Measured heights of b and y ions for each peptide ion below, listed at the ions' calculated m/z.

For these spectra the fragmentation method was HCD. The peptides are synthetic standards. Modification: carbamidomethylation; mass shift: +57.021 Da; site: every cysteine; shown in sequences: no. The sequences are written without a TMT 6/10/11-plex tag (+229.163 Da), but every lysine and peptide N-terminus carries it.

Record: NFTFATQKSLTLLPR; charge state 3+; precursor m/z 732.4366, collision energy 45
    [175.1190,82%] = y1
    [272.1717,65%] = y2
    [344.2131,100%] = b1
    [385.2558,18%] = y3
    [491.2816,56%] = b2
    [498.3398,15%] = y4
    [592.3292,71%] = b3
    [599.3875,19%] = y5
    [642.9137,5%] = y9++
    [698.9031,21%] = b8++
    [712.4716,9%] = y6
    [739.3976,53%] = b4
    [742.4191,29%] = b9++
    [798.9611,18%] = b10++
    [799.5036,29%] = y7
    [810.4348,45%] = b5
    [849.4850,13%] = b11++
    [911.4824,20%] = b6
    [1039.5410,14%] = b7
    [1156.7615,4%] = y8
    [1456.9049,9%] = y11

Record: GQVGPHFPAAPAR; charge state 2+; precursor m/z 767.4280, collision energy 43
    [175.1190,67%] = y1
    [287.1917,49%] = b1
    [343.2088,21%] = y3
    [403.2296,59%] = b6++
    [414.2459,17%] = y4
    [415.2502,100%] = b2
    [476.7637,11%] = b7++
    [485.2831,6%] = y5
    [514.3187,31%] = b3
    [525.2901,4%] = b8++
    [571.3401,76%] = b4
    [582.3358,56%] = y6
    [596.3273,5%] = b10++
    [668.3929,9%] = b5
    [729.4042,24%] = y7
    [805.4518,33%] = b6
    [952.5202,12%] = b7
    [963.5159,12%] = y9
    [1020.5374,23%] = y10
    [1119.6058,6%] = y11

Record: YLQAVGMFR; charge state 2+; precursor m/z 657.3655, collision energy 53
    [175.1190,71%] = y1
    [305.1625,44%] = y5++
    [322.1874,11%] = y2
    [393.2336,100%] = b1
    [453.2278,4%] = y3
    [506.3176,60%] = b2
    [510.2493,7%] = y4
    [609.3177,4%] = y5
    [634.3762,72%] = b3
    [680.3549,6%] = y6
    [705.4133,29%] = b4
    [804.4817,4%] = b5
    [808.4134,2%] = y7
    [861.5032,5%] = b6
    [921.4975,2%] = y8

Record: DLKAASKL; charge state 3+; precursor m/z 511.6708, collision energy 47
    [345.1971,100%] = b1
    [408.2732,12%] = b3++
    [443.7917,7%] = b4++
    [458.2812,30%] = b2
    [479.3103,11%] = b5++
    [489.3598,16%] = y2
    [538.3656,10%] = y6++
    [576.3918,26%] = y3
    [594.9077,14%] = y7++
    [647.4290,19%] = y4
    [701.4553,8%] = b7++
    [718.4661,31%] = y5
    [886.5762,5%] = b4

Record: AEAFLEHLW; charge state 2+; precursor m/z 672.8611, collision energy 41
    [205.0972,7%] = y1
    [301.2073,6%] = b1
    [318.1812,3%] = y2
    [430.2499,20%] = b2
    [455.2401,2%] = y3
    [501.2870,46%] = b3
    [514.2742,9%] = b7++
    [648.3555,100%] = b4
    [761.4395,63%] = b5
    [890.4821,86%] = b6

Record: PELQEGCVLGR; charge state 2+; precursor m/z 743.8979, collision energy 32
    [175.1190,64%] = y1
    [232.1404,22%] = y2
    [327.2230,5%] = b1
    [345.2245,16%] = y3
    [444.2929,8%] = y4
    [456.2656,100%] = b2
    [569.3496,46%] = b3
    [604.3235,5%] = y5
    [661.3450,91%] = y6
    [697.4082,59%] = b4
    [790.3876,25%] = y7
    [826.4508,56%] = b5
    [883.4723,25%] = b6
    [918.4462,31%] = y8
    [1031.5303,49%] = y9
    [1043.5029,47%] = b7
    [1142.5713,36%] = b8
    [1160.5729,13%] = y10
    [1255.6554,15%] = b9
    [1312.6769,21%] = b10

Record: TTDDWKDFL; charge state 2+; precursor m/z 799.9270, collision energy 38
    [331.2179,23%] = b1
    [432.2656,9%] = b2
    [547.2925,50%] = b3
    [603.3320,18%] = b6++
    [660.8455,100%] = b7++
    [662.3195,80%] = b4
    [734.3796,10%] = b8++
    [751.4551,15%] = y4
    [848.3987,10%] = b5
    [937.5345,44%] = y5
    [1052.5614,22%] = y6
    [1167.5884,6%] = y7
    [1268.6360,10%] = y8

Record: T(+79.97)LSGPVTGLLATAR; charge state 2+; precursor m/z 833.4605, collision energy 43
    [175.1190,100%] = y1
    [246.1561,20%] = y2
    [347.2037,15%] = y3
    [411.1842,29%] = b1
    [418.2408,21%] = y4
    [524.2683,2%] = b2
    [528.3140,2%] = y11++
    [531.3250,28%] = y5
    [611.3003,2%] = b3
    [628.3721,2%] = y13++
    [668.3218,12%] = b4
    [701.4304,23%] = y7
    [802.4781,24%] = y8
    [864.4429,2%] = b6
    [901.5466,6%] = y9
    [998.5993,22%] = y10
    [1022.5121,3%] = b8
    [1055.6207,38%] = y11
    [1142.6528,41%] = y12
    [1255.7368,25%] = y13

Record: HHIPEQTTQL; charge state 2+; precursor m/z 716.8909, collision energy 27
    [260.1605,10%] = y2
    [361.2082,3%] = y3
    [367.2291,5%] = b1
    [462.2558,5%] = y4
    [486.2667,5%] = b6++
    [504.2880,18%] = b2
    [536.7905,6%] = b7++
    [587.3143,10%] = b8++
    [617.3721,100%] = b3
    [651.3436,41%] = b9++
    [816.4098,40%] = y7
    [843.4675,3%] = b5
    [929.4938,4%] = y8
    [971.5260,8%] = b6
    [1072.5737,3%] = b7
    [1173.6213,4%] = b8

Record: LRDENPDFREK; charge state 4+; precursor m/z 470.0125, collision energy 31
    [307.6948,3%] = b3++
    [372.2161,3%] = b4++
    [376.2757,2%] = y1
    [404.7476,100%] = y4++
    [429.2375,5%] = b5++
    [458.2439,1%] = b9+++
    [477.7639,2%] = b6++
    [505.3183,4%] = y2
    [510.7874,5%] = y6++
    [535.2774,86%] = b7++
    [567.8089,2%] = y7++
    [632.3302,1%] = y8++